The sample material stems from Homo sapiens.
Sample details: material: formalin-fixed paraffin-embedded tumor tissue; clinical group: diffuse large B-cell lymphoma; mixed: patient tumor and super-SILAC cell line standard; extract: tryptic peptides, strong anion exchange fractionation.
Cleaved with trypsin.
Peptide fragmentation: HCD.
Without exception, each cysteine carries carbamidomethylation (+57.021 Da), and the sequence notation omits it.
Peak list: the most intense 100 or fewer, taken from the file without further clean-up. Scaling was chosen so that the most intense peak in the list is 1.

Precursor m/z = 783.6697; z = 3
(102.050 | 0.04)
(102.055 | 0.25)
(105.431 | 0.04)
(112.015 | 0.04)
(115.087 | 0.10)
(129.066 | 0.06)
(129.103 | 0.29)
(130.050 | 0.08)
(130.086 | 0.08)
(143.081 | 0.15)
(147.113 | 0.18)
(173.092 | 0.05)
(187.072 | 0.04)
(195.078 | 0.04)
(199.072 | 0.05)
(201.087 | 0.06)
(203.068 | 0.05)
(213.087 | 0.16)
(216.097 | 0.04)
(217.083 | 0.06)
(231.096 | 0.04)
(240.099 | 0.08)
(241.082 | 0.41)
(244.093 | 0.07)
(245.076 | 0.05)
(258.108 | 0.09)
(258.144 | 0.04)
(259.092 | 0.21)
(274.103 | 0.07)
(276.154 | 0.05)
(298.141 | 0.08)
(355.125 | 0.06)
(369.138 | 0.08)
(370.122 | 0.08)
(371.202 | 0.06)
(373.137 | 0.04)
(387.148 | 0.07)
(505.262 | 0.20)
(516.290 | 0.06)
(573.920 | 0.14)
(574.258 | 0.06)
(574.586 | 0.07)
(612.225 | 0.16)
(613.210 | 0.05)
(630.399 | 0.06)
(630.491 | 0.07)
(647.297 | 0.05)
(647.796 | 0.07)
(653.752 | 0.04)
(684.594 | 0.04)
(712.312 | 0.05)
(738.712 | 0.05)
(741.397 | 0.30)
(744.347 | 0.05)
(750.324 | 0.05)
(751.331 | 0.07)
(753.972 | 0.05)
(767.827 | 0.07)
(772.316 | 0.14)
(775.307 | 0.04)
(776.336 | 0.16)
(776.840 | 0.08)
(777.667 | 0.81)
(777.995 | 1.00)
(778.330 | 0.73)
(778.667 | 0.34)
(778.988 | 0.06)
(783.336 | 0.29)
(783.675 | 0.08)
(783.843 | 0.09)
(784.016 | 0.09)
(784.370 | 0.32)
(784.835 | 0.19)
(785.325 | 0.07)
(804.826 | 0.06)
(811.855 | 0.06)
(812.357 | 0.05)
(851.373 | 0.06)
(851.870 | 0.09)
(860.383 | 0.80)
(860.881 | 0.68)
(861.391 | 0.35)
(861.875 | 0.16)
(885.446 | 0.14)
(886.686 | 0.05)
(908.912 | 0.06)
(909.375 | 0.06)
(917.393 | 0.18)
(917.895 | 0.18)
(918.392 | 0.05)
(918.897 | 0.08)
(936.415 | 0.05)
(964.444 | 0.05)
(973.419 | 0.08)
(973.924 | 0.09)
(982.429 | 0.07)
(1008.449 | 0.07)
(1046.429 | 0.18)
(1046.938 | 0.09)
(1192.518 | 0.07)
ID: QEEENPAEETGEEKQ(+0.98)DTQEK
Reliability: 0.98
PTMs: deamidation on Q15
Theoretical neutral mass: 2347.9776 Da
Error: +4.1 ppm
Share of listed intensity explained: 68%
Bonds covered: 11 of 19
Protein: Alpha-endosulfine (ENSA, O43768)
Species: Homo sapiens
Precursor neutral mass: 2347.987 Da
Interpreted peaks:
102.055 imm. E
129.103 y1-H2O
130.086 y1-NH3
147.113 y1
173.092 int. AE-CO
187.072 int. GE
199.072 int. DT-H2O
201.087 int. AE
213.087 int. ET-H2O
216.097 int. EN-CO
217.083 int. DT
231.096 int. ET
240.099 b2-H2O
241.082 b2-NH3
244.093 int. EN
245.076 int. Q(+0.98)D
258.108 b2
258.144 y2-H2O
259.092 int. EE
276.154 y2
298.141 int. PAE
355.125 int. EEN-H2O
369.138 b3-H2O
370.122 b3-NH3
373.137 int. EEN
387.148 b3
505.262 y4
612.225 b5-H2O
613.210 b5-NH3
647.297 y11²⁺
647.796 y11²⁺ 13C
767.827 y13-NH3²⁺
776.336 y13²⁺
776.840 y13²⁺ 13C
777.667 precursor-H2O³⁺
777.995 precursor-H2O³⁺ 13C
778.330 precursor-H2O³⁺ 13C2
778.667 precursor-H2O³⁺ 13C3
811.855 y14²⁺
812.357 y14²⁺ 13C
851.373 y15-H2O²⁺
851.870 y15-NH3²⁺
860.383 y15²⁺
860.881 y15²⁺ 13C
917.393 y16²⁺
917.895 y16²⁺ 13C
918.392 y16²⁺ 13C2
918.897 y16²⁺ 13C3
973.419 y17-NH3²⁺
973.924 y17-NH3²⁺ 13C
1046.429 y18²⁺
1046.938 y18²⁺ 13C
1192.518 y10